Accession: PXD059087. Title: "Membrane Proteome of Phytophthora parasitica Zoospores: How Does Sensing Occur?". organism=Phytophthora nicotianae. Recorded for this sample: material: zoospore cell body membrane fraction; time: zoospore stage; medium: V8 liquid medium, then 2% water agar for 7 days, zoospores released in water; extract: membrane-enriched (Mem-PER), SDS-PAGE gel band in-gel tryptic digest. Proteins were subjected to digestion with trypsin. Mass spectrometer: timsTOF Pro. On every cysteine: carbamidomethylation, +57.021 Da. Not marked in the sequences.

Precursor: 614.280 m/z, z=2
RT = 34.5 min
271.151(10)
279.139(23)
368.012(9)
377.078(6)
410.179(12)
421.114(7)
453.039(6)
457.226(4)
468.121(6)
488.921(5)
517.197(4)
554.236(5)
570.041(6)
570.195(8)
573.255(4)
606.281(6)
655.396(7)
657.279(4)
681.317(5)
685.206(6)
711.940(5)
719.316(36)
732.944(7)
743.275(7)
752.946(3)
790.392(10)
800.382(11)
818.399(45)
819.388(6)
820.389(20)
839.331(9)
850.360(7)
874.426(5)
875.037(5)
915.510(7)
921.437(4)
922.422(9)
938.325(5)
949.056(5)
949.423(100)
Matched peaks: [(279.14, "y2 +PY"), (410.18, "y3 +M"), (457.23, "b4"), (719.32, "b6 +DF"), (818.40, "b7 +V"), (949.42, "b8 +M"), (554.24, "b5-H2O"), (800.38, "b7-H2O"), (921.44, "a8")]
Peptide call: HGYVDFVMPY [leaning, 70%]
Neutral mass: 1226.545 Da